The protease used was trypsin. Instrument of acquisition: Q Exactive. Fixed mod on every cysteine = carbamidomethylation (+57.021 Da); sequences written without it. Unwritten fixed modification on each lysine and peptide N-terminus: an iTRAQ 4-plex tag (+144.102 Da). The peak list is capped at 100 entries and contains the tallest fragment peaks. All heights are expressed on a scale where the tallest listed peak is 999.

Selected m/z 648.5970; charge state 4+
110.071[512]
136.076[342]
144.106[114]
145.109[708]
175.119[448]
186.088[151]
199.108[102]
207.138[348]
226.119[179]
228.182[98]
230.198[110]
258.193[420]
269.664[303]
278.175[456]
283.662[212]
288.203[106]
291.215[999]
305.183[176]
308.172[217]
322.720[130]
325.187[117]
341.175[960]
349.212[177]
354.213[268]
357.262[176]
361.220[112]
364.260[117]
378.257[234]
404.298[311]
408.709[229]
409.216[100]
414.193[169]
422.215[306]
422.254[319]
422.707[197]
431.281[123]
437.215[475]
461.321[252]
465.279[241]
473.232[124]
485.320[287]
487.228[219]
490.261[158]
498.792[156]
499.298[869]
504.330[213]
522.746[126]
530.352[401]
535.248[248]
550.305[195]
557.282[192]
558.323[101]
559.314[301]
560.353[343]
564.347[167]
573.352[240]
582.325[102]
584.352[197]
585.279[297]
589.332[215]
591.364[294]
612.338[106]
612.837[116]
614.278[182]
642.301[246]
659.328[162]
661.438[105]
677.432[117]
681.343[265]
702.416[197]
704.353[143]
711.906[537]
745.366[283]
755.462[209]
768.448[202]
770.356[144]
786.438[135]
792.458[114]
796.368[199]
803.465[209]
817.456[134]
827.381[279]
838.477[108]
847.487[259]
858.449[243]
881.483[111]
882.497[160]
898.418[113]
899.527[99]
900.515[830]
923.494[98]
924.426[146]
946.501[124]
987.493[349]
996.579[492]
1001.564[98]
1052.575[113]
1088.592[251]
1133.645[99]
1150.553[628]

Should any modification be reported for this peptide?
The answer is no.

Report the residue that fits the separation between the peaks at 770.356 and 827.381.
A residue mass of 57.021, that of glycine (G), matches the observed gap of 57.025.

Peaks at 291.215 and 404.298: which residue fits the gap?
Gap of 113.083 observed, consistent with residue mass 113.084 for leucine or isoleucine (L/I).

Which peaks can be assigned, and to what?
136.076,immonium Y
145.109,whole tag
291.215,y1
404.298,y2
422.215,b3
461.321,y3
557.282,a4
560.353,y8++
585.279,b4
642.301,b5
661.438,y5
711.906,y11++
768.448,y12++
770.356,b6
827.381,b7
838.477,y14-H2O++
898.418,b8

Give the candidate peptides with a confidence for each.
GYGYGQGAGTLSTDKGESLGIK (0.98)